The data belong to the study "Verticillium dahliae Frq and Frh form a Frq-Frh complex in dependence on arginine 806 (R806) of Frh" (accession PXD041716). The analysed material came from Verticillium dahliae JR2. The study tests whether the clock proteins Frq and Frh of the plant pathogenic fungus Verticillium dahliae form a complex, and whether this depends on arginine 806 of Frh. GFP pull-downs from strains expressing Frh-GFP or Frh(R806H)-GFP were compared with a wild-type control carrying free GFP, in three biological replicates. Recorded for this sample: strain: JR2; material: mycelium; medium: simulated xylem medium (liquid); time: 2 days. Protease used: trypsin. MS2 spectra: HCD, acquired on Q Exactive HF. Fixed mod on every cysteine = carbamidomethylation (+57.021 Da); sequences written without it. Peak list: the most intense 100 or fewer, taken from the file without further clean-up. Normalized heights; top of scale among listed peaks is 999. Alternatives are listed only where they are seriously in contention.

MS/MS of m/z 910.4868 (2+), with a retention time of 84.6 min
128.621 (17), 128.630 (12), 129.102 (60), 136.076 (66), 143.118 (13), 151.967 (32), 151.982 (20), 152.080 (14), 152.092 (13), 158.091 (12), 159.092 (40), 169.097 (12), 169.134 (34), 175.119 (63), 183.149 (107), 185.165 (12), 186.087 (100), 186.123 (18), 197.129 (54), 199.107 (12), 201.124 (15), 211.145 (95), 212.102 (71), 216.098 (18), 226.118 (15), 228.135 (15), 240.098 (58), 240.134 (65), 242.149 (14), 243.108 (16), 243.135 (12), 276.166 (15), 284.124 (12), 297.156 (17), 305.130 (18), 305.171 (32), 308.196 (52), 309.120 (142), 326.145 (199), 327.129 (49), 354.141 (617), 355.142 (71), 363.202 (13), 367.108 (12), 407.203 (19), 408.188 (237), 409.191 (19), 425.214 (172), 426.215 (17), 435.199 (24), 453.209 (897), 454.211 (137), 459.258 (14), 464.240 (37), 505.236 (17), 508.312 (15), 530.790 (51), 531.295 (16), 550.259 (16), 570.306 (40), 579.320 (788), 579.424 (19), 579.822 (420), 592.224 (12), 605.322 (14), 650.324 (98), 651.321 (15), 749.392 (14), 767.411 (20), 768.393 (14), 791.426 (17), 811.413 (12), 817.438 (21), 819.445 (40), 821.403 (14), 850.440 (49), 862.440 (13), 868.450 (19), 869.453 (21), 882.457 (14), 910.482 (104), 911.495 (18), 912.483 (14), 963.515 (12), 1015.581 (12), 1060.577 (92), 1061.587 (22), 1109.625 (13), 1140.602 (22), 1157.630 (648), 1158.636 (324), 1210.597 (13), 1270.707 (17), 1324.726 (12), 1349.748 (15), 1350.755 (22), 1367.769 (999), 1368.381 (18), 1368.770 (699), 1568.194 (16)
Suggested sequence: [-17.0265]-QGANVPLPPLTVWTSTR
Certainty: 0.99
Modifications: cyclisation to pyroglutamate on the N-terminus | Monoisotopic mass: 1818.9628 Da | Intensity explained: 84% | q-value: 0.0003 | Measured neutral mass: 1818.959 Da | Order not shown by the fragments: Q1-A3
Annotated peaks:
- y1 +R, 175.12
- y2 +T, 276.17
- y3 +S, 363.20
- y4 +T, 464.24
- y5 +W, 650.32
- y6 +V, 749.39
- y7 +T, 850.44
- y8 +L, 963.52
- y9 +P, 1060.58
- y9++, 530.79
- y10 +P, 1157.63
- y10++, 579.32
- y11 +L, 1270.71
- y12 +P, 1367.77
- b3 +[-17.0265]-QGA, 240.10
- b4 +N, 354.14
- b5 +V, 453.21
- b6 +P, 550.26
- y1-NH3, 158.09
- y10-NH3, 1140.60
- y10-H2O++, 570.31
- y12-H2O, 1349.75
- y12-NH3, 1350.76
- b5-H2O, 435.20
- a3, 212.10
- a4, 326.15
- a5, 425.21
- precursor++, 910.48
- int VP-CO, 169.13
- int PL-CO, 183.15
- int AN, 186.09
- int VP, 197.13
- int TV, 201.12
- int PL, 211.15
- int GAN, 243.11
- int PLP, 308.20
- int PPLTV, 508.31
- immonium W, 159.09
- b4 isotope, 355.14
- a5 isotope, 426.22
- b5 isotope, 454.21
- y9++ isotope, 531.30
- y10++ isotope, 579.82
- y9 isotope, 1061.59
- y10 isotope, 1158.64
- y12 isotope, 1368.77